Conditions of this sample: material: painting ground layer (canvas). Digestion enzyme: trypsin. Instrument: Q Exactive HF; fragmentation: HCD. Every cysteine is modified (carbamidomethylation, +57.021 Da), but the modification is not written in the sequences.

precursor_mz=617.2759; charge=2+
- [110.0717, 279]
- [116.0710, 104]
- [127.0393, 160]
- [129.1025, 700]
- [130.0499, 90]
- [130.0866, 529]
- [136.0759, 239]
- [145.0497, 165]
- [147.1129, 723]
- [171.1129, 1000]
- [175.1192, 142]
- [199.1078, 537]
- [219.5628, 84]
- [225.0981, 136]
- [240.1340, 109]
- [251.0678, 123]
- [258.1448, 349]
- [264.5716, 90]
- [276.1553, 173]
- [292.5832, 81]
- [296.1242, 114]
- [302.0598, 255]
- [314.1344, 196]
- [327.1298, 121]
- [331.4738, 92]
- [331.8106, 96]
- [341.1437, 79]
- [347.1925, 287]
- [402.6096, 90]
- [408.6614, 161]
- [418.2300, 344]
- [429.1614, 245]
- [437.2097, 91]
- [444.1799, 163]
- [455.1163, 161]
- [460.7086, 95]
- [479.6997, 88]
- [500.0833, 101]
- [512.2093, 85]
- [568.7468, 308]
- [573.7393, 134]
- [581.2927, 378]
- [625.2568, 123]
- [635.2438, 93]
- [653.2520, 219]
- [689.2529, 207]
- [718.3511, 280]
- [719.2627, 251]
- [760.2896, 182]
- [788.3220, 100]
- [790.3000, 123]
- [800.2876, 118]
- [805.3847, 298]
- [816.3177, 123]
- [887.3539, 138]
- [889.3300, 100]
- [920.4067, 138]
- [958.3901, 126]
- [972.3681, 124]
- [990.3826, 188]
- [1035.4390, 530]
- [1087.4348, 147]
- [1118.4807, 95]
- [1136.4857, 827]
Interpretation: PTDDSHYAAEK - confident, 99%
Modifications: none
Precursor mass error: +5.1 ppm
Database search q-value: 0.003
Measured neutral mass: 1232.537 Da
Termini: one end was not made by the enzyme
Annotated peaks: 171.1129 = a2, 1136.4857 = y10, 147.1129 = y1, 129.1025 = y1-H2O, 199.1078 = b2, 1035.4390 = y9, 130.0866 = y1-NH3, 581.2927 = y5, 258.1448 = y2-H2O, 418.2300 = y4, 568.7468 = y10++, 805.3847 = y7, 347.1925 = y3, 718.3511 = y6, 110.0717 = imm H, 429.1614 = b4, 136.0759 = imm Y, 653.2520 = b6, 314.1344 = b3, 276.1553 = y2, 444.1799 = b8++, 408.6614 = b7++, 1087.4348 = b10, 887.3539 = b8, 920.4067 = y8, 225.0981 = int(SH), 958.3901 = b9, 625.2568 = a6, 816.3177 = b7, 327.1298 = b6++, 296.1242 = b3-H2O, 788.3220 = a7, 1118.4807 = y10-H2O, 460.7086 = y8++, 635.2438 = b6-H2O, 479.6997 = b9++